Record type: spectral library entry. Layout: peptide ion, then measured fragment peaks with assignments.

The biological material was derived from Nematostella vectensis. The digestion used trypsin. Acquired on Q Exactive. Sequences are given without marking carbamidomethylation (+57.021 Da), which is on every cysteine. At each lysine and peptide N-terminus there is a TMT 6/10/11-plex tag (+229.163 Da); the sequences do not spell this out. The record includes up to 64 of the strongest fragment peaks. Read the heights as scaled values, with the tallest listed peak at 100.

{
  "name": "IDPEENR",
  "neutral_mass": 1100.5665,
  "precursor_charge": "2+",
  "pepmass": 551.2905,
  "mz_values": [102.055, 110.071, 112.087, 113.071, 115.086, 116.070, 136.075, 157.071, 157.108, 158.092, 173.149, 175.118, 176.159, 188.159, 195.076, 199.107, 212.102, 226.081, 227.102, 230.169, 238.081, 248.180, 254.124, 255.108, 272.134, 289.161, 315.258, 323.133, 329.237, 343.253, 356.144, 360.279, 366.139, 376.275, 383.166, 386.296, 400.230, 401.176, 418.203, 442.321, 458.280, 470.187, 487.215, 514.297, 542.283, 542.776, 555.332, 584.266, 587.295, 609.260, 626.289, 627.271, 644.298, 656.380, 684.374, 744.368, 759.324, 785.423, 813.417, 872.410, 926.421, 927.454, 943.442, 944.441],
  "intensity_values": [7, 3, 6, 2, 2, 2, 1, 1, 1, 6, 1, 23, 4, 3, 1, 1, 2, 1, 4, 31, 2, 3, 1, 5, 8, 30, 8, 1, 3, 11, 3, 2, 2, 2, 1, 4, 1, 2, 9, 2, 74, 2, 1, 1, 2, 4, 4, 1, 1, 1, 2, 9, 100, 5, 14, 1, 3, 5, 10, 1, 1, 3, 3, 15],
  "ann": ["imm. E", "", "imm. R-NH3", "", "", "", "", "", "y(1)-H2O", "y(1)-NH3", "", "y(1)", "", "", "", "PE-CO internal", "", "", "PE internal", "whole tag", "", "", "", "", "y(2)-NH3", "y(2)", "a(1)", "", "", "b(1)", "PEE internal", "", "", "", "", "", "", "y(3)-NH3", "y(3)", "", "b(2)", "PEEN internal", "", "", "prec-H2O 2+", "prec-NH3 2+", "b(3)", "", "", "", "y(5)-H2O", "y(5)-NH3", "y(5)", "a(4)", "b(4)", "", "y(6)", "a(5)", "b(5)", "", "", "b(6)", "", ""]
}
Probability: 99%

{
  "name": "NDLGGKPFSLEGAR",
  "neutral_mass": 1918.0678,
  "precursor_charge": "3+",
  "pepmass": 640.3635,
  "mz_values": [101.071, 110.071, 112.087, 115.086, 116.070, 120.080, 140.046, 158.092, 158.135, 175.118, 176.159, 188.159, 230.169, 248.180, 286.150, 303.176, 315.258, 316.217, 343.252, 344.212, 376.274, 442.321, 459.238, 557.347, 572.321, 632.333, 673.891, 703.390, 710.945, 722.437, 726.349, 730.434, 823.401, 837.344, 876.452, 880.974, 885.499, 888.553, 985.645, 1015.625, 1043.620, 1121.639, 1153.731, 1224.765, 1287.740, 1303.708, 1322.822, 1347.756, 1356.759, 1374.771, 1393.893, 1421.888, 1460.836, 1487.856, 1534.972, 1575.859, 1602.821, 1604.812, 1616.896, 1673.916, 1689.904, 1743.917, 1761.940, 1901.056],
  "intensity_values": [8, 15, 7, 5, 5, 6, 6, 14, 7, 42, 12, 8, 68, 8, 7, 29, 4, 4, 12, 8, 12, 5, 37, 14, 7, 5, 4, 6, 9, 8, 7, 5, 14, 4, 24, 49, 4, 4, 9, 13, 36, 4, 6, 14, 10, 6, 5, 10, 6, 12, 7, 20, 27, 8, 5, 7, 6, 10, 16, 12, 12, 14, 100, 6],
  "ann": ["", "", "imm. R-NH3", "", "", "imm. F", "", "y(1)-NH3", "", "y(1)", "", "", "whole tag", "", "y(3)-NH3", "y(3)", "", "a(1)", "", "b(1)", "", "", "b(2)", "", "b(3)", "y(6)", "", "", "", "", "", "", "", "", "y(8)", "", "", "", "", "a(6)", "b(6)", "", "", "", "b(8)", "", "", "y(11)", "b(9)-H2O", "b(9)", "", "", "y(12)", "b(10)", "", "y(13)", "", "", "b(11)", "b(12)", "", "", "", ""]
}
Probability: 99%

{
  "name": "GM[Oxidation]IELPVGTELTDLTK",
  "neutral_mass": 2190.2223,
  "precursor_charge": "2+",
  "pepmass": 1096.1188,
  "mz_values": [110.071, 120.081, 136.075, 140.047, 169.133, 175.118, 176.159, 188.159, 197.128, 230.169, 287.190, 310.211, 342.232, 370.227, 376.274, 429.300, 434.225, 455.316, 458.279, 472.286, 477.322, 483.311, 519.314, 584.358, 590.405, 595.342, 612.353, 676.351, 697.442, 705.432, 723.396, 725.438, 737.364, 761.440, 789.434, 806.478, 884.432, 891.524, 919.516, 919.562, 921.560, 969.519, 997.514, 1002.556, 1055.612, 1064.117, 1089.103, 1109.497, 1131.597, 1149.605, 1180.538, 1189.668, 1206.676, 1220.643, 1289.664, 1307.674, 1402.794, 1452.726, 1489.741, 1515.877, 1538.826, 1970.095, 2072.163, 2128.228],
  "intensity_values": [9, 5, 9, 5, 15, 7, 8, 5, 14, 45, 7, 4, 5, 9, 26, 11, 7, 5, 14, 15, 15, 8, 3, 7, 29, 3, 44, 19, 7, 7, 31, 30, 12, 4, 13, 6, 16, 4, 7, 4, 5, 3, 10, 4, 10, 8, 4, 3, 6, 8, 4, 9, 7, 10, 22, 7, 20, 5, 13, 3, 4, 5, 5, 100],
  "ann": ["", "", "", "", "", "", "", "", "", "whole tag", "b(1)", "LPV internal", "", "b(2)-CH4SO", "y(1)", "", "b(2)", "", "", "", "y(2)", "b(3)-CH4SO", "a(3)", "", "y(3)", "", "b(4)-CH4SO", "b(4)", "", "y(4)", "", "b(5)-CH4SO", "", "a(5)", "b(5)", "y(5)", "", "", "", "y(6)", "b(7)-CH4SO", "", "", "", "", "prec-CH4SO 2+", "", "", "", "", "", "", "y(9)", "", "", "", "y(11)", "", "", "y(12)", "", "", "", ""]
}
Probability: 99%

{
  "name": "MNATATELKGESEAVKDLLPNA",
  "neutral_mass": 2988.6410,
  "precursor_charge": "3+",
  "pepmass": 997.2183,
  "mz_values": [110.071, 120.080, 136.075, 140.047, 158.135, 175.118, 176.159, 188.159, 204.097, 212.102, 230.169, 284.123, 301.149, 333.214, 361.209, 376.274, 414.233, 475.252, 518.294, 546.289, 647.335, 718.373, 819.418, 821.447, 859.145, 896.836, 948.460, 999.602, 1061.543, 1209.646, 1271.698, 1416.263, 1418.801, 1475.822, 1576.873, 1604.867, 1628.953, 1792.964, 1820.938, 1891.976, 1991.043, 2234.159, 2305.205, 2329.285, 2348.299, 2391.342, 2419.287, 2445.313, 2460.338, 2463.327, 2503.382, 2514.356, 2531.373, 2548.415, 2576.412, 2645.486, 2661.498, 2689.493, 2743.469, 2814.508, 2832.511, 2900.588, 2918.600, 2971.626],
  "intensity_values": [6, 4, 4, 8, 6, 4, 11, 5, 9, 12, 44, 7, 31, 6, 11, 6, 3, 7, 3, 5, 7, 4, 3, 8, 7, 5, 8, 4, 4, 6, 3, 5, 12, 4, 3, 8, 3, 3, 10, 9, 7, 3, 8, 3, 5, 3, 12, 4, 3, 100, 3, 4, 13, 7, 64, 5, 26, 90, 3, 3, 14, 8, 4, 7],
  "ann": ["", "", "", "", "", "", "", "", "y(2)", "PN internal", "whole tag", "y(3)-NH3", "y(3)", "a(1)", "b(1)", "", "y(4)", "b(2)", "a(3)", "b(3)", "b(4)", "b(5)", "b(6)", "", "", "", "b(7)", "y(7)", "b(8)", "", "", "", "b(9)", "b(10)", "a(11)", "b(11)", "", "", "b(13)", "b(14)", "b(15)", "", "", "", "b(16)", "", "", "b(17)-H2O", "", "b(17)", "", "", "", "a(18)", "b(18)", "", "a(19)", "b(19)", "", "", "", "b(21)", "", ""]
}
Probability: 99%

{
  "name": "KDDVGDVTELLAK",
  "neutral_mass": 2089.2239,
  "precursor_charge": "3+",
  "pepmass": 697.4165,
  "mz_values": [110.071, 158.135, 176.159, 188.159, 199.180, 215.138, 219.146, 230.169, 231.097, 290.183, 317.201, 344.180, 376.274, 447.311, 464.268, 505.316, 544.297, 560.394, 577.352, 618.399, 648.389, 660.350, 673.477, 688.910, 702.452, 719.478, 745.494, 777.431, 784.509, 802.520, 817.479, 903.566, 916.546, 931.463, 931.553, 966.551, 973.567, 990.594, 1002.635, 1016.610, 1019.555, 1070.580, 1078.630, 1088.594, 1159.666, 1174.685, 1187.662, 1236.699, 1237.695, 1244.686, 1260.715, 1270.698, 1273.751, 1288.709, 1373.724, 1389.755, 1399.740, 1417.751, 1502.839, 1530.834, 1643.919, 1915.080, 1933.095, 2072.216],
  "intensity_values": [2, 3, 6, 2, 2, 2, 3, 25, 5, 4, 3, 3, 29, 51, 3, 2, 2, 36, 3, 2, 2, 4, 18, 2, 16, 2, 3, 3, 2, 9, 53, 11, 5, 5, 2, 3, 5, 2, 6, 4, 2, 2, 2, 100, 3, 2, 21, 3, 7, 5, 2, 14, 3, 17, 3, 6, 12, 43, 3, 17, 4, 2, 16, 3],
  "ann": ["", "", "", "", "", "", "", "whole tag", "TE internal", "", "", "TEL internal", "y(1)", "y(2)", "", "", "", "y(3)", "", "", "", "", "y(4)", "", "b(2)", "", "", "", "y(5)-H2O", "y(5)", "b(3)", "y(6)", "b(4)", "", "", "", "b(5)", "", "y(7)", "", "", "b(6)-H2O", "", "b(6)", "a(7)", "y(9)", "b(7)", "", "", "", "a(8)", "b(8)-H2O", "y(10)", "b(8)", "", "a(9)", "b(9)-H2O", "b(9)", "a(10)", "b(10)", "b(11)", "", "", ""]
}
Probability: 99%